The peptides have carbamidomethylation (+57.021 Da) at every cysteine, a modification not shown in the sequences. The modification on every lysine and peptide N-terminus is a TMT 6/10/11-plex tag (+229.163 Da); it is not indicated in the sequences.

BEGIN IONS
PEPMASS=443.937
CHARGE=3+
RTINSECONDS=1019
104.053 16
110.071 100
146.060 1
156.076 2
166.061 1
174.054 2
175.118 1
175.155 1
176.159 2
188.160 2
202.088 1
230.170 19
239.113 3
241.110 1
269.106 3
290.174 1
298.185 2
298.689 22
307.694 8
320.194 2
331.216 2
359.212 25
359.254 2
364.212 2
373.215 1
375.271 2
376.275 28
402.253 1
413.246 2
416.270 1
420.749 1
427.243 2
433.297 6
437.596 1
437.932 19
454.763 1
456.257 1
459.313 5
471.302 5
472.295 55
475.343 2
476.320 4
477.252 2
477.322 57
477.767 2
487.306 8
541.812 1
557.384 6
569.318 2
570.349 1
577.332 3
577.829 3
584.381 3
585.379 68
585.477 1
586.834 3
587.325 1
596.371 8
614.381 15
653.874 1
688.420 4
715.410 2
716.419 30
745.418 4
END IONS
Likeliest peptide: EILMHTK (possible, 50%) / ELLMHTK (possible, 50%)
Annotation, assuming the first: 104.053 Imm-M; 110.071 Imm-H; 230.170 tag ion; 239.113 int HT; 241.110 int MH-CO; 269.106 int MH; 298.689 y3-H2O(2+); 307.694 y3(2+); 331.216 a1; 359.212 b1; 364.212 y4-H2O(2+); 373.215 y4(2+); 376.275 y1; 420.749 y5-H2O(2+); 427.243 b5(2+); 437.932 p-H2O(3+); 459.313 y2-H2O; 472.295 b2; 477.322 y2; 477.767 b6(2+); 557.384 a3; 585.379 b3; 596.371 y3-H2O; 614.381 y3; 688.420 a4; 716.419 b4; 745.418 y4

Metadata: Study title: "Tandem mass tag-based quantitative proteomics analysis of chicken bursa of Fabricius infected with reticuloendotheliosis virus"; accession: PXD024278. Taxonomy: Gallus gallus. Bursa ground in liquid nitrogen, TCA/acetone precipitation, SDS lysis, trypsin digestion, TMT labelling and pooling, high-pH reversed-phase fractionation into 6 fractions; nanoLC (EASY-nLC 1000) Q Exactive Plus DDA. Conditions of this sample: strain: specific-pathogen-free chicken; material: bursa of Fabricius; fraction: 5. The digestion used trypsin. Acquisition: HCD on Q Exactive Plus.